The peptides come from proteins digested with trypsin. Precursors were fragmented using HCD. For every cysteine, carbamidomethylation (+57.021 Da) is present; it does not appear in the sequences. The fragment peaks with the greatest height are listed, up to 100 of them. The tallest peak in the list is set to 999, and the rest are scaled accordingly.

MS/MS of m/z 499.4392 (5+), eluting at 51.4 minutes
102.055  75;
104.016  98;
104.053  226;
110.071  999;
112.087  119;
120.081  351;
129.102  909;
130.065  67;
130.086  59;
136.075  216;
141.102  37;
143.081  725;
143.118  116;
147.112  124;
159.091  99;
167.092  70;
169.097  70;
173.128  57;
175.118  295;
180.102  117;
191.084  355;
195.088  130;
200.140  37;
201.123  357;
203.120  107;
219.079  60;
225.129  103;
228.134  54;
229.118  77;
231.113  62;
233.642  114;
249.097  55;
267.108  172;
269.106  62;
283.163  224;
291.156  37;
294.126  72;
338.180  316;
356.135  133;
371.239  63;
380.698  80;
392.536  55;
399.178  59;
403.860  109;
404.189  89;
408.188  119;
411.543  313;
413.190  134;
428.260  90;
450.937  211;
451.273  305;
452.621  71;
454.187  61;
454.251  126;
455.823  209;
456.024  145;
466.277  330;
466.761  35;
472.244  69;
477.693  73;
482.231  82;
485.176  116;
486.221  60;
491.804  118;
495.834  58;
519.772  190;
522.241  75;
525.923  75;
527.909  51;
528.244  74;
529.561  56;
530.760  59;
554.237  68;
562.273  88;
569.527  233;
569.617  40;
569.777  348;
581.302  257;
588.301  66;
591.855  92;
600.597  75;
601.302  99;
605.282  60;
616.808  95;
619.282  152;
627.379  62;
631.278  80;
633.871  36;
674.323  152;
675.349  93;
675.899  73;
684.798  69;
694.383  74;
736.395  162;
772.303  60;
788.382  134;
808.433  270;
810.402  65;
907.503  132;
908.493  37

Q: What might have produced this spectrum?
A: SMHEFSAKDIDGHMVNLDKYR - almost certain, 99%

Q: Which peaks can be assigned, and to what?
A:
m/z 110.071: imm. H
m/z 201.123: int. DI-CO
m/z 191.084: a2
m/z 120.081: imm. F
m/z 466.277: y3
m/z 338.180: y2
m/z 411.543: y10^3
m/z 175.118: y1
m/z 808.433: y6
m/z 581.302: y4
m/z 104.053: imm. M
m/z 136.075: imm. Y
m/z 455.823: y19^5
m/z 519.772: y8^2
m/z 267.108: int. HE
m/z 674.323: y11^2
m/z 456.024: y19^5 iso1
m/z 788.382: y13^2
m/z 356.135: b3
m/z 907.503: y7
m/z 195.088: int. GH
m/z 454.251: y7^2
m/z 112.087: imm. R-NH3
m/z 485.176: b4
m/z 233.642: y3^2
m/z 203.120: int. MV-CO
m/z 225.129: y3-NH3^2
m/z 616.808: y10^2
m/z 631.278: b11^2
m/z 229.118: int. DI
m/z 600.597: b16^3
m/z 525.923: y13^3
m/z 102.055: imm. E
m/z 694.383: y5
m/z 167.092: int. GH-CO
m/z 588.301: y9^2
m/z 269.106: int. MH
m/z 231.113: int. MV
m/z 219.079: b2
m/z 772.303: b7-H2O
m/z 495.834: precursor-H2O^5
m/z 529.561: b14^3
m/z 249.097: int. HE-H2O
m/z 392.536: y9^3
m/z 228.134: int. NL
m/z 291.156: y4^2
m/z 200.140: int. AK